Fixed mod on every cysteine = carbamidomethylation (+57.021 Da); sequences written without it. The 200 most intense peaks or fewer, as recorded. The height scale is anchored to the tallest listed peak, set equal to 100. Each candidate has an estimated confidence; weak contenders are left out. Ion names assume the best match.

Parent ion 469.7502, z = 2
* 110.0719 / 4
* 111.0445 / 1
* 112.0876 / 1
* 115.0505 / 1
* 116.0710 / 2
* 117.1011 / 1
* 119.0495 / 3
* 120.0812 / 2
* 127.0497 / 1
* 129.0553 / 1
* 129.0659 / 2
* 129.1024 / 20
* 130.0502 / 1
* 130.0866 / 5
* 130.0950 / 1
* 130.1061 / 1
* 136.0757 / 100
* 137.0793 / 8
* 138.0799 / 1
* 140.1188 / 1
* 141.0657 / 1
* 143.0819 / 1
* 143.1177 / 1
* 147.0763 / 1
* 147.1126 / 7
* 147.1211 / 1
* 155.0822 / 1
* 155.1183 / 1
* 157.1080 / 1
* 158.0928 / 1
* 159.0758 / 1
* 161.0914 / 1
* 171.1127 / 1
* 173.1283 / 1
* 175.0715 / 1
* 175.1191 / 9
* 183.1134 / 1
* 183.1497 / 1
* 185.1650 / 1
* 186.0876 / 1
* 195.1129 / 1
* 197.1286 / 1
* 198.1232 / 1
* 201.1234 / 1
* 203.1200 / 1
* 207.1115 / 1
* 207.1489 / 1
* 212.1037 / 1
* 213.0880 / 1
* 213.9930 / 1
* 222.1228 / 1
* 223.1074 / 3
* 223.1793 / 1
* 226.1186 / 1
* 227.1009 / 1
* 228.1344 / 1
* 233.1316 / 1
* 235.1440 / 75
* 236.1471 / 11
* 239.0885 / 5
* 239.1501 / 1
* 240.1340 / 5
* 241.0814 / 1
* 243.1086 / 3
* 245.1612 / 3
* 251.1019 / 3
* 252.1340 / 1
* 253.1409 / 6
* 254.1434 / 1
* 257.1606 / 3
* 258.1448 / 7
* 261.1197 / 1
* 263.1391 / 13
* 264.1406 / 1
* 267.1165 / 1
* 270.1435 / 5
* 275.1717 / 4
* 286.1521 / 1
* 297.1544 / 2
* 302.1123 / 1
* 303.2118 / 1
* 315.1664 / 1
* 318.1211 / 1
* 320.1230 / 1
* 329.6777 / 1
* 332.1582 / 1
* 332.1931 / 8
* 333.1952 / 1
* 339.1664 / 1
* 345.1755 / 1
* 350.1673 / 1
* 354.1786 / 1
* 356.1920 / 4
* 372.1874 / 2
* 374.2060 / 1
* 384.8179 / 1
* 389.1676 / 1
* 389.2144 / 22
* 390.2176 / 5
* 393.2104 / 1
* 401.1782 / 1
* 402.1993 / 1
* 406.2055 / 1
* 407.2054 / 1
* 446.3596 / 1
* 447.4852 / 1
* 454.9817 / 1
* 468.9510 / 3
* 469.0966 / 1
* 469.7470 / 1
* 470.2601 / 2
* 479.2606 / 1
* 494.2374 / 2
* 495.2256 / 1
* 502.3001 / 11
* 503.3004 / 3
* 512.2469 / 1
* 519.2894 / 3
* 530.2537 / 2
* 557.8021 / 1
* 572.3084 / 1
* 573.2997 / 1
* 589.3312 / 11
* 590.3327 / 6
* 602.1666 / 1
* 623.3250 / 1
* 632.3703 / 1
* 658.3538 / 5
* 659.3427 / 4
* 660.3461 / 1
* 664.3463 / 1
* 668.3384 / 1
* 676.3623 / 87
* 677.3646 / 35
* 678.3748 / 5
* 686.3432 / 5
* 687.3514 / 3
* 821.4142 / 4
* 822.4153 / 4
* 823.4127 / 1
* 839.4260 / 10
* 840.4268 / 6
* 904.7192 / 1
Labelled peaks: 147.11 = y1+, 275.17 = y2+, 332.19 = y3+, 389.21 = y4+, 195.11 = y4++, 502.30 = y5+, 589.33 = y6+, 676.36 = y7+, 839.43 = y8+, 263.14 = b2+, 350.17 = b3+, 129.10 = y1-H2O+, 130.09 = y1-NH3+, 257.16 = y2-H2O+, 258.14 = y2-NH3+, 315.17 = y3-NH3+, 372.19 = y4-NH3+, 572.31 = y6-NH3+, 658.35 = y7-H2O+, 659.34 = y7-NH3+, 329.68 = y7-H2O++, 821.41 = y8-H2O+, 332.16 = b3-H2O+, 235.14 = a2+, 115.05 = internal GG, 143.12 = internal LG-CO, 147.08 = internal SS-CO, 158.09 = internal GQ-CO, 171.11 = internal LG, 173.13 = internal SL-CO, 175.07 = internal SS, 183.11 = internal SL-H2O, 186.09 = internal GQ, 201.12 = internal SL, 223.11 = internal YS-CO, 228.13 = internal LGG, 243.11 = internal GGQ, 251.10 = internal YS, 345.18 = internal SSLG, 356.19 = internal LGGQ, 136.08 = Imm-Y, 137.08 = Imm-Y isotope, 236.15 = a2+ isotope, 264.14 = b2+ isotope, 333.20 = y3+ isotope, 390.22 = y4+ isotope, 503.30 = y5+ isotope, 590.33 = y6+ isotope, 660.35 = y7-NH3+ isotope, 677.36 = y7+ isotope, 822.42 = y8-H2O+ isotope, 823.41 = y8-H2O+ 2nd isotope, 840.43 = y8+ isotope
Best match: VYSSLGGQK
Confidence in the match: almost certain
Molecular formula: C41H67N11O14 | Calculated mass: 937.4869 Da | Explained intensity: 80% | Protein match: Alpha-N-acetylgalactosaminide alpha-2,6-sialyltransferase 5 (ST6GALNAC5, Q9BVH7) | Protein positions: 25-33 | Residues the ladder does not order: none

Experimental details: The biological material was derived from Homo sapiens. Fragmentation was carried out by HCD.